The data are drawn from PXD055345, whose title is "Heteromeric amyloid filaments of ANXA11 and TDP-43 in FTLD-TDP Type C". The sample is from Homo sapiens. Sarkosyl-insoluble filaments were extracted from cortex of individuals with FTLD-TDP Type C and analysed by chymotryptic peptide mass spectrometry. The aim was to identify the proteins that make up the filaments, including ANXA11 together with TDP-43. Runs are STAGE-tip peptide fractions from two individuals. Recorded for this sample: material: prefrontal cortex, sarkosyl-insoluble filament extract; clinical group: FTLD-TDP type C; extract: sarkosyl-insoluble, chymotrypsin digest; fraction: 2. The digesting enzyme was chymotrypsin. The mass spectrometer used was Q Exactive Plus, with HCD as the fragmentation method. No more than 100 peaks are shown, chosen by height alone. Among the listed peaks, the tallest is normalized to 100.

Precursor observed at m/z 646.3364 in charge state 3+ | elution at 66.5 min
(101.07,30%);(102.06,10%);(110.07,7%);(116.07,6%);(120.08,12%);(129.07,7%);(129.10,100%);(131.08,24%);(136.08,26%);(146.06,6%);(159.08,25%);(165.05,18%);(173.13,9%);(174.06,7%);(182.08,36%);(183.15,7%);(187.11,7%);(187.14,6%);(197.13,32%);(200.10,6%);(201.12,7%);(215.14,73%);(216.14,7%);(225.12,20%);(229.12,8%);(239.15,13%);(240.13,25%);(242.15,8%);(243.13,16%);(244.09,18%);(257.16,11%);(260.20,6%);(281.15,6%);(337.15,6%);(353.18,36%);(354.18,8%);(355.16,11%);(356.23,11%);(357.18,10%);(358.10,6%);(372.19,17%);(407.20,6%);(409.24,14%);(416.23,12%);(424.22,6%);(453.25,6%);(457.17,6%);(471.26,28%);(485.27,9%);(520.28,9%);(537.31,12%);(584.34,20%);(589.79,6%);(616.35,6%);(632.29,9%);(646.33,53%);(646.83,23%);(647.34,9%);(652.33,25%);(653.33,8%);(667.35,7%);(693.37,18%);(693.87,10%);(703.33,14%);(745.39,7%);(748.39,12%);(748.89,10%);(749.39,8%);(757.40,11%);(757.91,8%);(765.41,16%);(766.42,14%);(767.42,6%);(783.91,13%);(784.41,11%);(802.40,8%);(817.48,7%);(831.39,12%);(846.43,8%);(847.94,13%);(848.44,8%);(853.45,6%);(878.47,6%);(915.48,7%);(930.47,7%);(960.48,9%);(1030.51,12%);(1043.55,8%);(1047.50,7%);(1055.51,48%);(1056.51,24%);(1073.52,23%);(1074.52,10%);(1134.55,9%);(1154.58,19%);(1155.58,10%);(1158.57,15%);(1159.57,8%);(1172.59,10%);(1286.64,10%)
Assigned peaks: {"101.07": "imm(Q)", "102.06": "a1", "136.08": "imm(Y)", "182.08": "y1", "215.14": "a2", "216.14": "a2 iso1", "225.12": "b2-H2O", "243.13": "b2", "281.15": "y2", "353.18": "b3-H2O", "356.23": "internal QKV", "357.18": "internal IDQ", "372.19": "internal DQK", "409.24": "y3", "424.22": "b4-H2O", "471.26": "internal DQKV", "485.27": "internal IDQK", "520.28": "y4-NH3", "537.31": "y4", "652.33": "y5", "653.33": "y5 iso1", "667.35": "b6-H2O", "748.39": "y13++", "748.89": "y13++ iso1", "749.39": "y13++ iso2", "765.41": "y6", "766.42": "y6 iso1", "767.42": "y6 iso2", "783.91": "y14++", "784.41": "y14++ iso1", "847.94": "y15++", "848.44": "y15++ iso1", "853.45": "b8-H2O", "878.47": "b16++", "1055.51": "b10-H2O", "1056.51": "b10-H2O iso1", "1073.52": "b10", "1074.52": "b10 iso1", "1154.58": "b11-H2O", "1155.58": "b11-H2O iso1", "1172.59": "b11"}
Call: ELQASRVSSDVIDQKVY
Posterior probability: 99%
Formula: C83H137N23O30; Matched intensity: 47%; Bonds covered: 10 of 16; Precursor neutral mass: 1935.987 Da